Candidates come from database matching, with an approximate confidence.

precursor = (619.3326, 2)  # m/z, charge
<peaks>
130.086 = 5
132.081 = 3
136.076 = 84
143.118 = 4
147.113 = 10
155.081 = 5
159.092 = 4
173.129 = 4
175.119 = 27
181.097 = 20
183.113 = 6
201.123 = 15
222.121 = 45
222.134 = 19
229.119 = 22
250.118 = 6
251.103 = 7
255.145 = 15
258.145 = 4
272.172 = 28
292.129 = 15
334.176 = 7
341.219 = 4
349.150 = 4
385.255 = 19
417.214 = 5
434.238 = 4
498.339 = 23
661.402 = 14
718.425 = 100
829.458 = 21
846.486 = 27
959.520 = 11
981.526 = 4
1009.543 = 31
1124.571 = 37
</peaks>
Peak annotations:
- 175.119: y1 +R
- 272.172: y2 +P
- 385.255: y3 +L
- 498.339: y4 +I
- 661.402: y5 +Y
- 718.425: y6 +G
- 846.486: y7 +Q
- 1009.543: y8 +Y
- 1124.571: y9 +D
- 229.119: b2 +ID
- 255.145: y2-NH3
- 829.458: y7-NH3
- 201.123: a2
- 292.129: int YQ
- 334.176: int GYI
- 349.150: int YQG
- 136.076: imm(Y)
Top candidate: IDYQGYILPR
Certainty: very strong, 99%
Other contenders: none close
PTMs: none
Chemical formula: C58H88N14O16
Matched intensity: 74%
Backbone bonds with an ion: 9 of 9
Observed mass: 1236.651 Da

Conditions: The sample comes from Cajanus cajan. Leaf protein extraction, FASP digestion with trypsin, C18 stage-tip cleanup, LC-MS/MS on Q Exactive HF. Recorded for this sample: material: leaf. Proteins were proteolysed with trypsin. The instrument was Q Exactive HF.